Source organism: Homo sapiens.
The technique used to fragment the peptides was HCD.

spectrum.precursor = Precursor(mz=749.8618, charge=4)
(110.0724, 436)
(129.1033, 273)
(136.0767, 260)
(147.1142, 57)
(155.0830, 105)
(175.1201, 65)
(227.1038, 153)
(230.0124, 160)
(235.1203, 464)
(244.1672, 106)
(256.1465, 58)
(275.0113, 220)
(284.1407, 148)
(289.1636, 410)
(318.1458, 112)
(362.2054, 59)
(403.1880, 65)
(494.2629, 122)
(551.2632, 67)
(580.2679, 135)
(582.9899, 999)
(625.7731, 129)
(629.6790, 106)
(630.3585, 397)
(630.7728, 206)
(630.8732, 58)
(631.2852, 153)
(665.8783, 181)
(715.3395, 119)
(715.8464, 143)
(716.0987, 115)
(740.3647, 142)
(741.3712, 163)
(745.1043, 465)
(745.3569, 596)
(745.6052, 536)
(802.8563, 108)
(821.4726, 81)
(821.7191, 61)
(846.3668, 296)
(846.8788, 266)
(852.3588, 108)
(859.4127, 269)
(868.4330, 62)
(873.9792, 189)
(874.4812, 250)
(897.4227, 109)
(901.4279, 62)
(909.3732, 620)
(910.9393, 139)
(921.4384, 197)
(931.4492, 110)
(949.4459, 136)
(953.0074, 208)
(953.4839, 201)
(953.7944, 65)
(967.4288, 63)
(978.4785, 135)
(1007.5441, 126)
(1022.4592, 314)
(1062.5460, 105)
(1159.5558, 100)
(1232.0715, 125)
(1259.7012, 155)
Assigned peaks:
147.1142	y1 +K
494.2629	y4 +PYS
1259.7012	y11
630.3585	y11(2+)
665.8783	y12(2+) +A
873.9792	y16(2+)
582.9899	y16(3+)
953.0074	y18(2+) +GT
129.1033	y1-H2O
745.3569	precursor-H2O(4+)
745.6052	precursor-NH3(4+)
318.1458	int. PGY
136.0767	immonium Y
874.4812	y16(2+) M+1
Top candidate: EQNGIMSTAC[+57.0215]GTPGYVAPEVLAQKPYSK
Probability correct: 60%
Other candidates: n/a
Precursor neutral mass: 2995.418 Da